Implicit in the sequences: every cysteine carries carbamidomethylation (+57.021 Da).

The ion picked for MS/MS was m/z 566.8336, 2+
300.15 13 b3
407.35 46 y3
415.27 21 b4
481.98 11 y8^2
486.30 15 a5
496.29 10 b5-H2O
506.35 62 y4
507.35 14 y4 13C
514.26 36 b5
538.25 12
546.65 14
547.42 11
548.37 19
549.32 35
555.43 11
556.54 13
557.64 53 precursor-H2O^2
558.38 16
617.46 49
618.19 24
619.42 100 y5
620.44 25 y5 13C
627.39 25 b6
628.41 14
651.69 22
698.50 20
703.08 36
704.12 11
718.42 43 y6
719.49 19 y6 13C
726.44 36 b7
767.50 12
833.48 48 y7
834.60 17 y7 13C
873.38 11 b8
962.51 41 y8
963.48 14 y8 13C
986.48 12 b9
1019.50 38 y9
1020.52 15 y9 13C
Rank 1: LGEDVIVFLK
How sure: 0.99
Alternative assignments: n/a
Modified residues: none
Elemental formula: C54H89N11O15
Calculated monoisotopic mass: 1131.6540 Da
Error: -1.2 ppm
Matched intensity: 70%
Observed mass: 1131.653 Da

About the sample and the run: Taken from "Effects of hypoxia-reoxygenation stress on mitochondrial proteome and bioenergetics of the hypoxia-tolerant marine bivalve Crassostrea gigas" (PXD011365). Species sampled: Magallana gigas. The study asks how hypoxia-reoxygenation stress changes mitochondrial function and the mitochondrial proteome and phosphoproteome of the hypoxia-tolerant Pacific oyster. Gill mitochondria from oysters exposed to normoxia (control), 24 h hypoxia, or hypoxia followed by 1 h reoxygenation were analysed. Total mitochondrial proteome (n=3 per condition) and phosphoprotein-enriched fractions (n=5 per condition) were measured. Conditions of this sample: material: gill mitochondria; extract: phosphoprotein-enriched mitochondrial proteins. Proteolytic enzyme: trypsin. Fragment m/z values are accurate only to about 0.5.